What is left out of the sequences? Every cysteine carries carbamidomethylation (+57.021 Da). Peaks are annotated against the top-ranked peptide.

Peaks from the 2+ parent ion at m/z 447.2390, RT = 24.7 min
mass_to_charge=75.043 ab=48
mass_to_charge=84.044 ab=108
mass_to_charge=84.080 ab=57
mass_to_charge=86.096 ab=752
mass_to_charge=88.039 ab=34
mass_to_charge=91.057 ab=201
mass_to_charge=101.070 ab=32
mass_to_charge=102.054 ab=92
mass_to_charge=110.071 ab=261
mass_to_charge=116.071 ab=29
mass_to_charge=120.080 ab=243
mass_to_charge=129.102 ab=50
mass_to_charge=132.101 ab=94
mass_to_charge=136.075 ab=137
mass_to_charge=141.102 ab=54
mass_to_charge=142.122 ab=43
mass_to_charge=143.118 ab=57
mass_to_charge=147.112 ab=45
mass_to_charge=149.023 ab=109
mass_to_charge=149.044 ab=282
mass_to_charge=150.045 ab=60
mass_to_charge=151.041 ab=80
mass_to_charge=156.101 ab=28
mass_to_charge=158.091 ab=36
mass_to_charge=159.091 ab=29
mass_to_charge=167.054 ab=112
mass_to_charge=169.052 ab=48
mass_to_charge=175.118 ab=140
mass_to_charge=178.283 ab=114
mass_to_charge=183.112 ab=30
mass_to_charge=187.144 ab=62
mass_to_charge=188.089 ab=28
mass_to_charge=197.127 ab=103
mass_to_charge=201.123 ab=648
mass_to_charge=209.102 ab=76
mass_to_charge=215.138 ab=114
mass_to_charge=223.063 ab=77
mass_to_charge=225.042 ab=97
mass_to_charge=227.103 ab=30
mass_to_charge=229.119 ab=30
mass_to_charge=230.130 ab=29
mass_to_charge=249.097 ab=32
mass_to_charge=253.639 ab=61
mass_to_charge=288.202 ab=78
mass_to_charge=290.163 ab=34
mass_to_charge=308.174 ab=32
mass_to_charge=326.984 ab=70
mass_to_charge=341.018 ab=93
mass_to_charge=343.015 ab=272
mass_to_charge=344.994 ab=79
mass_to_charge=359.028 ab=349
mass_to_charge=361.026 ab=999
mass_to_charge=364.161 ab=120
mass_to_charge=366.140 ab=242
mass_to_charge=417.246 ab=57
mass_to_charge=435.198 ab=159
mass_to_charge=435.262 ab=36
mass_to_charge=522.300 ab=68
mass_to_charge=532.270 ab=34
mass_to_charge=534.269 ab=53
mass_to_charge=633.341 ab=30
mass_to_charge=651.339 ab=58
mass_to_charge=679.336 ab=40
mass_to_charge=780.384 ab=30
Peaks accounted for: y1 +R = 175.118, y2 +L = 288.202, y3 +E = 417.246, y4 +D = 532.270, y5 +F = 679.336, y6 +T = 780.384, b2 +LT = 215.138, y1-NH3 = 158.091, b2-H2O = 197.127, a2 = 187.144, immonium E-H2O = 84.044, immonium L/I = 86.096, immonium D = 88.039, immonium E = 102.054, immonium F = 120.080
Rank 1: LTFDELR 90%
Modifications: none
Elemental formula: C40H64N10O13
Monoisotopic mass: 892.4654 Da
Matched intensity: 25%
Bonds covered: 6 of 6
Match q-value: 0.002
Source protein: Semaphorin-3C (SEMA3C, Q99985)
Observed mass: 892.463 Da
Termini: one end was not made by the enzyme

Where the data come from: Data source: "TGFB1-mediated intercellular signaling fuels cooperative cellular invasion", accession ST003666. The sample under study is from Homo sapiens. Experimental condition: material: conditioned medium; strain: leader subpopulation. For digestion, trypsin was used. Which instrument and fragmentation? Thermo Orbitrap Fusion Lumos Tribrid and HCD.